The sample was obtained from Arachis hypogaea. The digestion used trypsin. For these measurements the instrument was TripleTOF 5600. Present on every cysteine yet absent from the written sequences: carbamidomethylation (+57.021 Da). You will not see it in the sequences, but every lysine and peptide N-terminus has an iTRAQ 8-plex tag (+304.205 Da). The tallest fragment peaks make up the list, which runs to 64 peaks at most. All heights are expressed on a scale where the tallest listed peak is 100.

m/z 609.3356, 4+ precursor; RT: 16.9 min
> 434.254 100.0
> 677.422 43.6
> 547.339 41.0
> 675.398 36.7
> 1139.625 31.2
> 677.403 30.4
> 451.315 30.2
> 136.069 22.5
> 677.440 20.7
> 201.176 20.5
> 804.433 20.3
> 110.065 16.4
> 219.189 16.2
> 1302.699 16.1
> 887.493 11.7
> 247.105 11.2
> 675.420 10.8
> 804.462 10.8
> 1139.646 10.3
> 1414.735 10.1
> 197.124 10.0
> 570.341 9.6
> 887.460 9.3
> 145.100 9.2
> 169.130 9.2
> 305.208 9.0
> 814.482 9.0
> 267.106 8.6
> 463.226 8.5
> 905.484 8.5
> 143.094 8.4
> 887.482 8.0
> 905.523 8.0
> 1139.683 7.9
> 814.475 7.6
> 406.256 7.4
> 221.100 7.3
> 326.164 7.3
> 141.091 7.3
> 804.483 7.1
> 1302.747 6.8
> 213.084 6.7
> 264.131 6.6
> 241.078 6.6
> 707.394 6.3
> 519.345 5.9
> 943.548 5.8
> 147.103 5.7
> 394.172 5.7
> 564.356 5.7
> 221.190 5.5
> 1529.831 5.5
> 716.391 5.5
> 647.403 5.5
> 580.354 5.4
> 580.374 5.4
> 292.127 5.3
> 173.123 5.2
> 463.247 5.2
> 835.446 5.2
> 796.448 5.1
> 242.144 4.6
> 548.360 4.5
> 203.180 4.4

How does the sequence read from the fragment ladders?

Charge 4+ and m/z 609.3356 put the neutral mass of the precursor at 2433.313 Da.

y ions, from the C-terminus, starting at water plus a proton (19.018):
y1 451.315: +432.297 = K(+304.21)
y2 580.354: +129.039 = E
y3 677.422: +97.068 = P
y4 814.475: +137.053 = H
y(n) 1139.646: +325.171 = a gap, not read here
y(n) 1302.699: +163.053 = Y
y(n) 1529.831: +227.132 = a gap (could be A + R, or L/I + N, or Q + V, in either order)
Delta (MH+ - last y): 904.49 = a gap, not read here

The b series is read from the N-terminus and starts from a proton (1.007):
b1 434.254: +433.247 = E with the terminal +304.21
b2 547.339: +113.085 = L/I
b3 675.398: +128.059 = Q
b4 804.433: +129.035 = E
b5 905.484: +101.051 = T

Result: ELQET[gap 227.132]Y[gap 325.171]HPEK, incomplete where a mass is shown. Each L may be isoleucine.

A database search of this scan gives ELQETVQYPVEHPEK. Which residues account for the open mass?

VQ accounts for the 227.132 gap (calc. 227.127).
PVE accounts for the 325.171 gap (calc. 325.164).
Total: 2433.300 Da calculated, 2433.313 Da from the precursor.

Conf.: 0.99
Assigned peaks:
267.11: int(EH)
292.13: int(QY)
406.26: a1
434.25: b1
451.32: y1
463.25: y5-H2O^2
519.35: a2
547.34: b2
580.35: y2
647.40: a3
675.40: b3
677.42: y3
796.45: y4-H2O
804.43: b4
814.48: y4
887.48: b5-H2O
905.48: b5
1139.65: y7
1302.70: y8
1529.83: y10